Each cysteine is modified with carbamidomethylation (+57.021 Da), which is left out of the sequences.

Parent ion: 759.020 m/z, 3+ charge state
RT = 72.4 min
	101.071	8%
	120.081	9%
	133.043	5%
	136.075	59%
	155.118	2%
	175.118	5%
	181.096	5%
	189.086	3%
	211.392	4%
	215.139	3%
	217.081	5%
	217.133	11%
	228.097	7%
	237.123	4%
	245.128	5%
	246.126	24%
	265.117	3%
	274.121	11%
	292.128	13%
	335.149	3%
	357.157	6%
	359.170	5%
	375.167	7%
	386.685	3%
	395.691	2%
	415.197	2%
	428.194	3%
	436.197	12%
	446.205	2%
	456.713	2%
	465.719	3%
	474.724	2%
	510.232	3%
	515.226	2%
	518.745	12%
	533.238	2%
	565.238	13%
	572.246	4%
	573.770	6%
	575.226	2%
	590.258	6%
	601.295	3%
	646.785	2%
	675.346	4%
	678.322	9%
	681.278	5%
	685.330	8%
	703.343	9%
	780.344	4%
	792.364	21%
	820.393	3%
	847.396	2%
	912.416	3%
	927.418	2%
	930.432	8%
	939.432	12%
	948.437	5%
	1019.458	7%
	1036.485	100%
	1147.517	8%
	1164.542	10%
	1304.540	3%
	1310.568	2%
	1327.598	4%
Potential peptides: {"CLTASGISGTYQPFNLETCR": "99%"}
Mods: only the fixed ones; Bond coverage: 17 of 19; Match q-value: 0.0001; Protein: Sorcin-like isoform X1 (LOC116305206, A0A6P8IVC6); Position in protein: 49-68; Neutral mass: 2274.038 Da; Residues the ladder does not order: C1-L2, S8-G9
Interpreted peaks: 101.07 [immonium Q]; 120.08 [immonium F]; 133.04 [a1]; 136.08 [immonium Y]; 175.12 [y1]; 215.14 [int(LT)]; 217.13 [int(PF-28)]; 237.12 [int(TY-28)]; 245.13 [int(PF)]; 246.13 [a2]; 265.12 [int(TY)]; 274.12 [b2]; 292.13 [int(YQ)]; 335.15 [y2]; 357.16 [b3-18]; 359.17 [int(PFN)]; 375.17 [b3]; 428.19 [b4-18]; 436.20 [y3]; 446.21 [b4]; 510.23 [y8-17(2+)]; 515.23 [b5-18]; 518.75 [y8(2+)]; 533.24 [b5]; 565.24 [y4]; 572.25 [b6-18]; 573.77 [y9-18(2+)]; 590.26 [b6]; 601.30 [int(PFNLE)]; 675.35 [a7]; 678.32 [y5]; 685.33 [b7-18]; 703.34 [b7]; 792.36 [y6]; 847.40 [b9]; 930.43 [b10-18]; 939.43 [y7]; 948.44 [b10]; 1019.46 [y8-17]; 1036.49 [y8]; 1147.52 [y9-17]; 1164.54 [y9]; 1310.57 [y10-17]; 1327.60 [y10]

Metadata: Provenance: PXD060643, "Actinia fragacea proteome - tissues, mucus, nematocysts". The sample was sourced from Actinia fragacea. For digestion, trypsin was used. Spectra were acquired on Q Exactive HF.